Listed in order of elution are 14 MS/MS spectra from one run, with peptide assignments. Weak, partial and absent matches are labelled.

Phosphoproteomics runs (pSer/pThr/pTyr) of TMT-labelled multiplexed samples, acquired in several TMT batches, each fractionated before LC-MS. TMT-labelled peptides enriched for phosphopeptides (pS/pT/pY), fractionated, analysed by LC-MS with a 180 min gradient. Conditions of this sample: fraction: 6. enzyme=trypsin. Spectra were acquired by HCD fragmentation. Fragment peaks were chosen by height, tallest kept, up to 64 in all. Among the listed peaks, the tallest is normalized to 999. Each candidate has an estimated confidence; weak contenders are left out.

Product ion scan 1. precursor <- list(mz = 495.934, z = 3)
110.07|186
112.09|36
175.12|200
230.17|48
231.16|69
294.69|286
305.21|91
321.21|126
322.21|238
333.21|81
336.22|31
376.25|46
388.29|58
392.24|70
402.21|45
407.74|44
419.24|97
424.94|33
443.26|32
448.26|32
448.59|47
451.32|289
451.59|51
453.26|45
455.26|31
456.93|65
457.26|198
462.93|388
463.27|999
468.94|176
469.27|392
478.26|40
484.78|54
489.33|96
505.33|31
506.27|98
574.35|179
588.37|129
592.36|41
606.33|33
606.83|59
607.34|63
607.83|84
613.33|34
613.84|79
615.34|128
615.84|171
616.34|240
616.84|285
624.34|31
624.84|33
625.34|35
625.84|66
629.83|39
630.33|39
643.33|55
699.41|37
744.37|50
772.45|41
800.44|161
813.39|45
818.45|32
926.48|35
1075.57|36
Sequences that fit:
* [TMTpro]-SLS[Phospho]PEHK[TMTpro] (confidence 99%)
Matched intensity: 21%
Peak assignments: [(451.32, "y1+"), (294.69, "y2++"), (110.07, "H immonium"), (574.35, "b3-H3PO4+"), (800.44, "b5-H3PO4+"), (588.37, "y2+"), (305.21, "cleaved tag"), (392.24, "b1+"), (407.74, "y4++"), (699.41, "y3-H2O+"), (505.33, "b2+")]

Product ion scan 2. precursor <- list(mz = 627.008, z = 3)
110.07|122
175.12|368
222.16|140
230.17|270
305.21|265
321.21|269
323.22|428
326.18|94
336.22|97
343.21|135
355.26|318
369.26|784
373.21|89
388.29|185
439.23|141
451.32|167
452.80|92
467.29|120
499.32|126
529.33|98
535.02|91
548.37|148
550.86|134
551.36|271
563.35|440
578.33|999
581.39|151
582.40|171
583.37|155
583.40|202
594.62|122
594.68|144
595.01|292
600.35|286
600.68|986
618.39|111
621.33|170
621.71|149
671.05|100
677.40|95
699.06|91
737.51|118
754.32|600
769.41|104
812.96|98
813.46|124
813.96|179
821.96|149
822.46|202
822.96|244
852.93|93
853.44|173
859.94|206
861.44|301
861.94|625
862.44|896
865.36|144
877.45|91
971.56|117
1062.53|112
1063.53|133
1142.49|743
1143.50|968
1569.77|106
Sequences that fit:
* [TMTpro]-K[TMTpro]PYQPY[Phospho]APAR (confidence 98%)
Matched intensity: 31%
Peak assignments: [(1143.50, "y9+ 13C"), (369.26, "b1++"), (1142.49, "y9+"), (754.32, "y6+"), (563.35, "b4++"), (175.12, "y1+"), (305.21, "cleaved tag"), (621.33, "parent-NH3+++"), (865.36, "y7-NH3+"), (343.21, "y3+"), (499.32, "b3++"), (737.51, "b1+"), (326.18, "y3-NH3+")]

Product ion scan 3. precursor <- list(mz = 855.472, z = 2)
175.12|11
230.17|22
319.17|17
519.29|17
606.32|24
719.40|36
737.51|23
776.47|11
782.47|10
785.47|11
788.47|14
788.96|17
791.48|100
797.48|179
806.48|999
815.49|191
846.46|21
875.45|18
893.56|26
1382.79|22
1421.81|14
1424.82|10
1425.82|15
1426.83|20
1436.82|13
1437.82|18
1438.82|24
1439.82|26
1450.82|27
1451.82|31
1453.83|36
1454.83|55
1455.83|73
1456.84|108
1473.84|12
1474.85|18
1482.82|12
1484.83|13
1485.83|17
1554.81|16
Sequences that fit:
* [TMTpro]-K[TMTpro]SS[Phospho]ISSISGR (confidence 50%)
* [TMTpro]-K[TMTpro]S[Phospho]SISSISGR (confidence 40%)
Peak assignments, taking the likeliest candidate: [(806.48, "parent-H3PO4++"), (719.40, "y7+"), (893.56, "b3-H3PO4+"), (606.32, "y6+"), (737.51, "b1+"), (846.46, "parent-H2O++"), (875.45, "y9-H3PO4+"), (319.17, "y3+"), (519.29, "y5+"), (175.12, "y1+")]

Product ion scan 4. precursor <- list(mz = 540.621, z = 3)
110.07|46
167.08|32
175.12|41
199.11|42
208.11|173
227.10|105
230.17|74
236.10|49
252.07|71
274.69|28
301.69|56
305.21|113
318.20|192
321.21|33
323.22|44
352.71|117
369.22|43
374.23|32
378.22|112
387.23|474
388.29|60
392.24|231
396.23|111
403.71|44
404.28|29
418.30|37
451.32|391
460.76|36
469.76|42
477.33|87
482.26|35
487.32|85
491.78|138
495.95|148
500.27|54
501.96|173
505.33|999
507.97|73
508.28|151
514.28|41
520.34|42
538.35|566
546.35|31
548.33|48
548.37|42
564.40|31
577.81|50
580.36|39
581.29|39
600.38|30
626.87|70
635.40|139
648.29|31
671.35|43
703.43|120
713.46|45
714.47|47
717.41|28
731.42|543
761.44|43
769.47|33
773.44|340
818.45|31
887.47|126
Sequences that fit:
* [TMTpro]-SLPESS[Phospho]PSK[TMTpro] (confidence 99%)
Matched intensity: 56%
Peak assignments: [(505.33, "b2+"), (538.35, "y2+"), (731.42, "b4+"), (451.32, "y1+"), (392.24, "b1+"), (318.20, "y3++"), (635.40, "y3+"), (887.47, "b6-H3PO4+"), (703.43, "a4+"), (352.71, "y4-H3PO4++"), (305.21, "cleaved tag"), (396.23, "y5-H3PO4++"), (227.10, "PE internal"), (477.33, "a2+"), (487.32, "b2-H2O+"), (507.97, "parent-H3PO4+++"), (520.34, "y2-H2O+"), (199.11, "PE-CO internal"), (818.45, "b5+")]

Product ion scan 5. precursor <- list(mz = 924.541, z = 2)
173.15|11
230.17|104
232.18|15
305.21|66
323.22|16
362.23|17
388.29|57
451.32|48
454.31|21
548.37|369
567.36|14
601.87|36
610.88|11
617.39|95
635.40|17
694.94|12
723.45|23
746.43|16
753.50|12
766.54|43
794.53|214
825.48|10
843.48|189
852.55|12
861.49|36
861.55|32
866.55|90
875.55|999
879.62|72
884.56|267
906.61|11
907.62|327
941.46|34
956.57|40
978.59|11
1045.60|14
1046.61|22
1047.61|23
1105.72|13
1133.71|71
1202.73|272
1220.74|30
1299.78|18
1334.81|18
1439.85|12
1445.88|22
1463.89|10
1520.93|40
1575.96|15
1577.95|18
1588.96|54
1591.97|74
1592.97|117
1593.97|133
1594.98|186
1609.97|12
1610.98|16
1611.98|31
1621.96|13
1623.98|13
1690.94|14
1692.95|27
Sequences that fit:
* [TMTpro]-GK[TMTpro]LPES[Phospho]PK[TMTpro] (confidence 99%)
Matched intensity: 64%
Peak assignments: [(875.55, "parent-H3PO4++"), (548.37, "y2+"), (907.62, "b3+"), (1202.73, "b6-H3PO4+"), (794.53, "b2+"), (843.48, "y5-H3PO4+"), (617.39, "y3-H3PO4+"), (879.62, "a3+"), (1133.71, "b5+"), (305.21, "cleaved tag"), (451.32, "y1+"), (766.54, "a2+"), (956.57, "y6-H3PO4+"), (601.87, "b6-H3PO4++"), (941.46, "y5+"), (1299.78, "b7-H3PO4+"), (362.23, "b1+"), (746.43, "y4-H3PO4+"), (567.36, "b5++"), (1105.72, "a5+"), (694.94, "y7-H3PO4++")]

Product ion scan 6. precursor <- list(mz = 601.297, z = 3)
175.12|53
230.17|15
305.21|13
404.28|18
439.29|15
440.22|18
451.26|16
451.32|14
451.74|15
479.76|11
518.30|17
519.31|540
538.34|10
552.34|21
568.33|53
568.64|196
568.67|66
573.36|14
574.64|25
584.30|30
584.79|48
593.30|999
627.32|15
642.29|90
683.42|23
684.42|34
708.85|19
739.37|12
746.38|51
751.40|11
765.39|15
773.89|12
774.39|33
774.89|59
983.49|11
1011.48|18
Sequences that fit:
* [TMTpro]-VDPGERPES[Phospho]YLR (confidence 95%)
Matched intensity: 80%
Peak assignments: [(593.30, "y10-H3PO4++"), (519.31, "b2+"), (568.64, "parent-H3PO4+++"), (642.29, "y10++"), (175.12, "y1+"), (746.38, "y6-H3PO4+"), (584.30, "b8-NH3++"), (708.85, "b10-H3PO4++"), (440.22, "PGER internal"), (404.28, "b1+"), (451.26, "y3+"), (765.39, "b11-H3PO4++"), (627.32, "b9-H3PO4++"), (451.74, "y7-H3PO4++"), (305.21, "cleaved tag"), (479.76, "b6++")]

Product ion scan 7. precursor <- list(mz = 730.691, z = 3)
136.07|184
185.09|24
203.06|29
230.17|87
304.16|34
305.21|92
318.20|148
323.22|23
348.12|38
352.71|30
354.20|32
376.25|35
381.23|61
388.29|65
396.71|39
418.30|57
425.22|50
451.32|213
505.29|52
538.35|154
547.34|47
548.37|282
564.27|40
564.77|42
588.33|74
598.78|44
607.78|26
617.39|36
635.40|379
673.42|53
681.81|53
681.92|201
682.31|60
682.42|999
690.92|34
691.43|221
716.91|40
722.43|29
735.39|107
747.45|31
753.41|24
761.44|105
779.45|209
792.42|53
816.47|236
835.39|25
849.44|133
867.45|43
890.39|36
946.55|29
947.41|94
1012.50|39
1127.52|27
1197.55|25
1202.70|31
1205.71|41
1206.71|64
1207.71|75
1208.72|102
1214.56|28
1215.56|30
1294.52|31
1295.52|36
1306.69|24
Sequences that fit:
* [TMTpro]-AET[Phospho]FGGYDSVGSPSK[TMTpro] (confidence 98%)
Matched intensity: 42%
Peak assignments: [(635.40, "y3+"), (451.32, "y1+"), (779.45, "y5+"), (136.07, "Y immonium"), (538.35, "y2+"), (318.20, "y3++"), (849.44, "b6-H3PO4+"), (735.39, "b4-H3PO4+"), (761.44, "y5-H2O+"), (947.41, "b6+"), (305.21, "cleaved tag"), (588.33, "b3-H3PO4+"), (381.23, "y5-H2O++"), (792.42, "b5-H3PO4+"), (505.29, "b2+"), (1012.50, "b7-H3PO4+"), (890.39, "b5+"), (1295.52, "b9-H2O+ 13C"), (617.39, "y3-H2O+"), (376.25, "b1+"), (1294.52, "b9-H2O+"), (352.71, "y4-H2O++"), (1215.56, "b9-H3PO4+ 13C"), (722.43, "y4+"), (1214.56, "b9-H3PO4+"), (1127.52, "b8-H3PO4+")]

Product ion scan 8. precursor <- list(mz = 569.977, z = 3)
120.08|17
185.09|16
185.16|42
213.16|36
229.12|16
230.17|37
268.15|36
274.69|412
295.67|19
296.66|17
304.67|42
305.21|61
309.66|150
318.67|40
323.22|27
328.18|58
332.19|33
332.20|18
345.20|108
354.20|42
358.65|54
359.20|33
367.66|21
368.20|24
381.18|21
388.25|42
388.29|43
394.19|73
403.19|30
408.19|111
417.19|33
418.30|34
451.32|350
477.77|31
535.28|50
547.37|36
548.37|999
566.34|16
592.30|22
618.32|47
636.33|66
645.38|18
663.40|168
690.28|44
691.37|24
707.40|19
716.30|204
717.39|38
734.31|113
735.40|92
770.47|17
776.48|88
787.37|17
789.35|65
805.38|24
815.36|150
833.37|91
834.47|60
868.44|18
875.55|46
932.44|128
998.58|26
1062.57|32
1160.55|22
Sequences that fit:
* [TMTpro]-T[Phospho]M[Oxidation]TVVLDPK[TMTpro] (confidence 99%)
Matched intensity: 69%
Peak assignments: [(548.37, "y2+"), (274.69, "y2++"), (451.32, "y1+"), (716.30, "b3-H2O+"), (663.40, "y3+"), (815.36, "b4-H2O+"), (932.44, "b5+"), (734.31, "b3+"), (735.40, "b4-H3PO4+"), (833.37, "b4+"), (776.48, "y4+"), (636.33, "b3-H3PO4+"), (305.21, "cleaved tag"), (834.47, "b5-H3PO4+"), (328.18, "VLD internal"), (535.28, "b2-H3PO4+"), (875.55, "y5+"), (185.16, "VL-CO internal"), (213.16, "VL internal"), (1062.57, "b7-H3PO4+"), (805.38, "a4+"), (1160.55, "b7+"), (868.44, "b5-CH4SO+"), (332.20, "y3++"), (645.38, "y3-H2O+"), (229.12, "LD internal")]

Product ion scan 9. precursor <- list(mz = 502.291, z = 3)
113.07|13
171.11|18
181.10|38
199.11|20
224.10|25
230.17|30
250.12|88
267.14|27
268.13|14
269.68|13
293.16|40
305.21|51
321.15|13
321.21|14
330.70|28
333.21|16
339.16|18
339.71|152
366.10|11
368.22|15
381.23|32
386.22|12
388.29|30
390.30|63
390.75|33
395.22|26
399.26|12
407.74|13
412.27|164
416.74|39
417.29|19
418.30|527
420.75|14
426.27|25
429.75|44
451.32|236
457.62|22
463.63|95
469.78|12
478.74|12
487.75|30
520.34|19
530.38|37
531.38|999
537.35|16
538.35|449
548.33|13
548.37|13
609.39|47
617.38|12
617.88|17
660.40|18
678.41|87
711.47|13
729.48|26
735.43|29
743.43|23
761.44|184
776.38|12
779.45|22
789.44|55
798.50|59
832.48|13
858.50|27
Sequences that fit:
* [TMTpro]-IIPTS[Phospho]ASK[TMTpro] (confidence 99%)
Matched intensity: 68%
Peak assignments: [(531.38, "b2+"), (418.30, "b1+"), (538.35, "y2+"), (451.32, "y1+"), (339.71, "y4-H3PO4++"), (678.41, "y4-H3PO4+"), (390.30, "a1+"), (798.50, "b5-H3PO4+"), (305.21, "cleaved tag"), (609.39, "y3+"), (181.10, "PT-H2O internal"), (487.75, "y6++"), (729.48, "b4+"), (779.45, "y5-H3PO4+"), (199.11, "PT internal"), (520.34, "y2-H2O+"), (171.11, "PT-CO internal"), (711.47, "b4-H2O+"), (269.68, "y2++"), (478.74, "y6-H2O++"), (776.38, "y4+"), (366.10, "PTS[Phospho] internal")]

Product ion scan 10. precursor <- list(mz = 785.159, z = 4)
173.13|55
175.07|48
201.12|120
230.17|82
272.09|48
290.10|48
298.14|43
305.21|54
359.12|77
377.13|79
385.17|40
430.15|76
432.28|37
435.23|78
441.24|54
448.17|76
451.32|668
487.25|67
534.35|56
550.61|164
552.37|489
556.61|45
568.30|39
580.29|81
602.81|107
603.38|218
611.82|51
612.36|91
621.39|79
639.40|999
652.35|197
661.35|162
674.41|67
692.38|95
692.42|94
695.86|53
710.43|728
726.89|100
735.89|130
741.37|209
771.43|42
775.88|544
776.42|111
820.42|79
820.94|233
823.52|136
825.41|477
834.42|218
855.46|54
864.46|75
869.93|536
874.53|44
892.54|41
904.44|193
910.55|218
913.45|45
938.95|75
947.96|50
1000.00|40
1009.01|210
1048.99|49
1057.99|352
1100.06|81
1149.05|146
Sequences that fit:
* [TMTpro]-K[TMTpro]GS[Phospho]SSSVC[Carbamidomethyl]SVASSSDISLASTK[TMTpro] (confidence 40%)
* [TMTpro]-K[TMTpro]GSS[Phospho]SSVC[Carbamidomethyl]SVASSSDISLASTK[TMTpro] (confidence 25%)
* [TMTpro]-K[TMTpro]GSSS[Phospho]SVC[Carbamidomethyl]SVASSSDISLASTK[TMTpro] (confidence 20%)
* [TMTpro]-K[TMTpro]GSSSS[Phospho]VC[Carbamidomethyl]SVASSSDISLASTK[TMTpro] (confidence 5%)
Peak assignments, taking the likeliest candidate: [(639.40, "y3+"), (710.43, "y4+"), (451.32, "y1+"), (775.88, "b9-H2O++"), (869.93, "b11++"), (552.37, "y2+"), (825.41, "b10-H2O++"), (1057.99, "b15++"), (820.94, "b11-H3PO4++"), (910.55, "y6+"), (834.42, "b10++"), (1009.01, "b15-H3PO4++"), (741.37, "b8++"), (652.35, "b7-H2O++"), (904.44, "b12-H2O++"), (661.35, "b7++"), (1149.05, "b17-H2O++"), (823.52, "y5+"), (735.89, "y12++"), (201.12, "IS internal"), (776.42, "y13-H2O++"), (602.81, "b6-H2O++"), (726.89, "y12-H2O++"), (692.38, "b8-H3PO4++"), (692.42, "y4-H2O+"), (612.36, "b7-H3PO4++"), (621.39, "y3-H2O+"), (377.13, "SSSD internal"), (864.46, "b12-H3PO4++"), (534.35, "y2-H2O+"), (173.13, "IS-CO internal"), (305.21, "cleaved tag"), (611.82, "b6++"), (947.96, "b13-H2O++"), (1048.99, "b15-H2O++"), (175.07, "SS internal"), (290.10, "SSD internal"), (272.09, "SSD-H2O internal"), (913.45, "b12++"), (892.54, "y6-H2O+"), (568.30, "b5++"), (432.28, "b3-H3PO4++")]

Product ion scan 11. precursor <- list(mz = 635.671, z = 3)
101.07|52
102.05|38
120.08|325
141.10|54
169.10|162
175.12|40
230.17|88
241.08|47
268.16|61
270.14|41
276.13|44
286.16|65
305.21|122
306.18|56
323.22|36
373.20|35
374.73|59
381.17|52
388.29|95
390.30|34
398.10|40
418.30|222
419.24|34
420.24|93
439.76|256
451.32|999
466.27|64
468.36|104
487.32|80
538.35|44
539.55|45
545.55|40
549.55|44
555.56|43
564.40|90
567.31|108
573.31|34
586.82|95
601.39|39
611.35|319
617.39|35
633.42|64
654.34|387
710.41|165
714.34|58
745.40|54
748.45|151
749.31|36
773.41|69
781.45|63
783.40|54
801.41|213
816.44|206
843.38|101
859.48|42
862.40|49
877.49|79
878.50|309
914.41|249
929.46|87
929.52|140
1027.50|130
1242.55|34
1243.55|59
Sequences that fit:
* [TMTpro]-S[Phospho]IEEAIPAVC[Carbamidomethyl]K[TMTpro] (confidence 85%)
* another sequence or form (confidence 15%)
Matched intensity: 51%
Peak assignments: [(451.32, "y1+"), (611.35, "y2+"), (878.50, "y5+"), (439.76, "y5++"), (914.41, "b5+"), (816.44, "b5-H3PO4+"), (710.41, "y3+"), (169.10, "PA internal"), (929.52, "b6-H3PO4+"), (1027.50, "b6+"), (305.21, "cleaved tag"), (843.38, "b4+"), (487.32, "b2-H3PO4+"), (781.45, "y4+"), (268.16, "PAV internal"), (714.34, "b3+"), (306.18, "y2++"), (141.10, "PA-CO internal"), (745.40, "b4-H3PO4+"), (102.05, "E immonium")]

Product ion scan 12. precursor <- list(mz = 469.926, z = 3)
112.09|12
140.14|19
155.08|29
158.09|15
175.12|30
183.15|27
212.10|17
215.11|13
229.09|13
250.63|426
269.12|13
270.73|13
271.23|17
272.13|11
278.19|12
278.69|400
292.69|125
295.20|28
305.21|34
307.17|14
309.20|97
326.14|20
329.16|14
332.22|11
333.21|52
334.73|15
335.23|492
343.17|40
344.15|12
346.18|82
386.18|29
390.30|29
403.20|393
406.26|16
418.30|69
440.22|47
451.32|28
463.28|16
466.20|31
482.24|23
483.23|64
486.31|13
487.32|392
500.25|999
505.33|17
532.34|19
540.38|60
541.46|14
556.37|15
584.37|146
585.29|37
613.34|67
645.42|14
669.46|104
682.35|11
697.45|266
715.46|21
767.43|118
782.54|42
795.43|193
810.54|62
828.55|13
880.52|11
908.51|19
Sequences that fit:
* [TMTpro]-LS[Phospho]PLLPGGGGR (confidence 98%)
Matched intensity: 66%
Peak assignments: [(500.25, "y6+"), (250.63, "y6++"), (403.20, "y5+"), (487.32, "b2-H3PO4+"), (697.45, "b4-H3PO4+"), (795.43, "b4+"), (584.37, "b3-H3PO4+"), (767.43, "a4+"), (346.18, "y4+"), (418.30, "b1+"), (613.34, "y7+"), (483.23, "y6-NH3+"), (810.54, "b5-H3PO4+"), (585.29, "b2+"), (305.21, "cleaved tag"), (175.12, "y1+"), (390.30, "a1+"), (155.08, "PG internal"), (386.18, "y5-NH3+"), (326.14, "PGGGG internal"), (908.51, "b5+"), (212.10, "PGG internal"), (158.09, "y1-NH3+"), (307.17, "y7++"), (329.16, "y4-NH3+"), (229.09, "GGGG internal"), (269.12, "PGGG internal"), (215.11, "y2-NH3+"), (112.09, "R-NH3 immonium"), (682.35, "b3+"), (880.52, "a5+"), (272.13, "y3-NH3+")]

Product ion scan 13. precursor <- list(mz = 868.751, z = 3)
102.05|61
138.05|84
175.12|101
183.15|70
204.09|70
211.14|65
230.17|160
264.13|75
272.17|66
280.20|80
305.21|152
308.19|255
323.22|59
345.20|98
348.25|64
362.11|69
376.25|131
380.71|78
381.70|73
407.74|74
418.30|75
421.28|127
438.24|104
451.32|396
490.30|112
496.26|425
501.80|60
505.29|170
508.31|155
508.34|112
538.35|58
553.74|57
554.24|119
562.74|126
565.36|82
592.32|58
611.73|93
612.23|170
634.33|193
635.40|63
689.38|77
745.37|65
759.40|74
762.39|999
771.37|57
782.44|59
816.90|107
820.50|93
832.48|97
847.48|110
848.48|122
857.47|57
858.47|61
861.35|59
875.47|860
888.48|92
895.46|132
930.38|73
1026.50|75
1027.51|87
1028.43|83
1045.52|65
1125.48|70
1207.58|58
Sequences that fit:
* [TMTpro]-AEEQLPPLLSPPS[Phospho]PST[Phospho]PHSR (confidence 65%)
* [TMTpro]-AEEQLPPLLSPPS[Phospho]PS[Phospho]TPHSR (confidence 25%)
Peak assignments, taking the likeliest candidate: [(762.39, "b4+"), (875.47, "b5+"), (496.26, "y4+"), (308.19, "LPP internal"), (634.33, "b3+"), (505.29, "b2+"), (508.31, "PPLLS internal"), (305.21, "cleaved tag"), (376.25, "b1+"), (421.28, "LPPL internal"), (562.74, "y10-H3PO4++"), (847.48, "a5+"), (175.12, "y1+"), (611.73, "y10++"), (930.38, "y8-H3PO4+"), (183.15, "LP-CO internal"), (362.11, "PPS[Phospho] internal"), (745.37, "b4-NH3+"), (211.14, "LP internal"), (348.25, "a1+"), (102.05, "E immonium"), (858.47, "b5-H2O+ 13C"), (861.35, "y7+"), (857.47, "b5-H2O+")]

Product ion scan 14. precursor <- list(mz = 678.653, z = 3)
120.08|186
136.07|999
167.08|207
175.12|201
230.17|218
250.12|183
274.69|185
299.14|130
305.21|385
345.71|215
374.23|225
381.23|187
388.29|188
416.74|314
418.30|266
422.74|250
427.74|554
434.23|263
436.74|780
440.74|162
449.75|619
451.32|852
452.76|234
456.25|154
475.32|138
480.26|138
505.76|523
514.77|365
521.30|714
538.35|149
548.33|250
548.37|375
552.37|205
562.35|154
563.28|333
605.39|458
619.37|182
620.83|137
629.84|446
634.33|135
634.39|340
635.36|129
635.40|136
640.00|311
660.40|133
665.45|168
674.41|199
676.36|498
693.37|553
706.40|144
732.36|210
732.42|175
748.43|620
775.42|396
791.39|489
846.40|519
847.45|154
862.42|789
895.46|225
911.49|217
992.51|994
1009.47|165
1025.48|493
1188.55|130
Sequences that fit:
* [TMTpro]-S[Phospho]FLNYYADLETSAR (confidence 99%)
Matched intensity: 36%
Peak assignments: [(136.07, "Y immonium"), (862.42, "y8+"), (521.30, "b2-H3PO4+"), (748.43, "b4-H3PO4+"), (846.40, "b4+"), (676.36, "y6+"), (1025.48, "y9+"), (791.39, "y7+"), (305.21, "cleaved tag"), (634.39, "b3-H3PO4+"), (563.28, "y5+"), (434.23, "y4+"), (911.49, "b5-H3PO4+"), (732.36, "b3+"), (175.12, "y1+"), (120.08, "F immonium"), (1009.47, "b5+"), (1188.55, "y10+")]